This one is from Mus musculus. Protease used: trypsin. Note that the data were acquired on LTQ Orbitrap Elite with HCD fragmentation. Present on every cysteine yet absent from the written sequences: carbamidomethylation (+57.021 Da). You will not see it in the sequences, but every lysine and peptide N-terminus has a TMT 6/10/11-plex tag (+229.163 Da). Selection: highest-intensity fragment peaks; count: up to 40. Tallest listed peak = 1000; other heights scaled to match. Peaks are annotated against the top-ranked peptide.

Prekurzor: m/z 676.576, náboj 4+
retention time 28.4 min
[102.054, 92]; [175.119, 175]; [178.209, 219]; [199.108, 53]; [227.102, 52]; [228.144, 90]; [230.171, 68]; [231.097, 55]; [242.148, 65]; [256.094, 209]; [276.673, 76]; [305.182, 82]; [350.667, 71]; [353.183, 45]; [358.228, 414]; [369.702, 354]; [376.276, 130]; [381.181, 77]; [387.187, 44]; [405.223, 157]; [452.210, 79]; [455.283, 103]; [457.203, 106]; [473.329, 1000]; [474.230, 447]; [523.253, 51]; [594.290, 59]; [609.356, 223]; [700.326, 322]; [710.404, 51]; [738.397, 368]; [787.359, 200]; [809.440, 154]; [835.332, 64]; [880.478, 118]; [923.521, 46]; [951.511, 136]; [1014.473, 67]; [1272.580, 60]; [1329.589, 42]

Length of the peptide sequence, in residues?
Length: 29 residues.

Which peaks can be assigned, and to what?
175.119 (y1), 474.230 (y4), 700.326 (y6), 350.667 (y6 2+), 787.359 (y7), 1272.580 (y14), 358.228 (b2), 455.283 (b3), 609.356 (b5), 738.397 (b6), 809.440 (b7), 880.478 (b8), 951.511 (b9), 457.203 (y4-NH3), 710.404 (a6), 923.521 (a9), 199.108 (int PE-CO), 227.102 (int PE), 523.253 (int PPGEAA), 102.054 (Imm-E), 230.171 (cleaved tag)

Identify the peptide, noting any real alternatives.
GAPPGEAAAPGDGPGGGGSGGLSPEPSDR (prob. 99%)